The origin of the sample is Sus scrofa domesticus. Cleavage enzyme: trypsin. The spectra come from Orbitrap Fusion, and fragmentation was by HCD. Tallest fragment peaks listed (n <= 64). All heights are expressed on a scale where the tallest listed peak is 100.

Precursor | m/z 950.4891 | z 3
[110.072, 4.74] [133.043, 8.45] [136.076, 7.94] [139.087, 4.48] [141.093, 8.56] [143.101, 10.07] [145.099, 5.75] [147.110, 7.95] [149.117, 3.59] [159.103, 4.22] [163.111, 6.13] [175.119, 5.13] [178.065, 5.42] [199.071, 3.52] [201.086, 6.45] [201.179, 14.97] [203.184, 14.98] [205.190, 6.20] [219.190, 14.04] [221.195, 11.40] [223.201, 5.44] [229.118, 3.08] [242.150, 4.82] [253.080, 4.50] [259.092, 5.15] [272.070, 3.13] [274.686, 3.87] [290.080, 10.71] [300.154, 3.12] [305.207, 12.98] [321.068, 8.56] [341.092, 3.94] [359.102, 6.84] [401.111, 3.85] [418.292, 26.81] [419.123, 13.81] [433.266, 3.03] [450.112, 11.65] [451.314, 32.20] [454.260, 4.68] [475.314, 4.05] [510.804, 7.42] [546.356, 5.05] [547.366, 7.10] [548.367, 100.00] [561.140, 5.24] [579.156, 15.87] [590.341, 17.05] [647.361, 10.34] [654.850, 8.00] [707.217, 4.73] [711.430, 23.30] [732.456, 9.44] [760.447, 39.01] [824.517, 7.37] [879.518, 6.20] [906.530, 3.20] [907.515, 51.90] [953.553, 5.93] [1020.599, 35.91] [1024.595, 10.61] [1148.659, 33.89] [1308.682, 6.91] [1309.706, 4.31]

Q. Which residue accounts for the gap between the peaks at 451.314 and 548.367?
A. That is a gap of 97.053, so it matches proline (P) (residue mass 97.053).

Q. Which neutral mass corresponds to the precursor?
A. The calculation (m/z − 1.00728) × 3 returns 2848.445 Da.

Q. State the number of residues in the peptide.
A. 19 residues long.

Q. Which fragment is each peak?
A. 451.314 [y1+ +K(itraq8)], 548.367 [y2+ +P], 274.686 [y2++], 711.430 [y3+ +Y], 824.517 [y4+ +L], 953.553 [y5+ +E], 1024.595 [y6+ +A], 418.292 [b1+ +(itraq8)-L], 475.314 [b2+ +G], 590.341 [b3+ +D], 647.361 [b4+ +G], 760.447 [b5+ +L], 907.515 [b6+ +F], 1020.599 [b7+ +L], 1148.659 [b8+ +Q], 1308.682 [b9+ +C(cam)], 732.456 [a5+], 879.518 [a6+], 201.086 [int AE], 229.118 [int EV], 242.150 [int LQ], 259.092 [int EE], 272.070 [int C(cam)E-H2O], 290.080 [int C(cam)E], 300.154 [int EVA], 321.068 [int C(cam)C(cam)], 401.111 [int C(cam)EE-H2O], 419.123 [int C(cam)EE], 450.112 [int C(cam)C(cam)E], 133.043 [C(cam) immonium], 136.076 [Y immonium]

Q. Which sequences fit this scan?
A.
#1 (itraq8)-LGDGLFLQC(cam)C(cam)EEVAELYPK(itraq8) (prob. 0.99)

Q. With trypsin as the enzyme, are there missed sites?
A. Count: 0.

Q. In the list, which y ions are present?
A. y1, y2, y3, y4, y5 and y6.

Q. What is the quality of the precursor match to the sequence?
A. Calculated m/z 950.4940 implies an error of -5.1 ppm.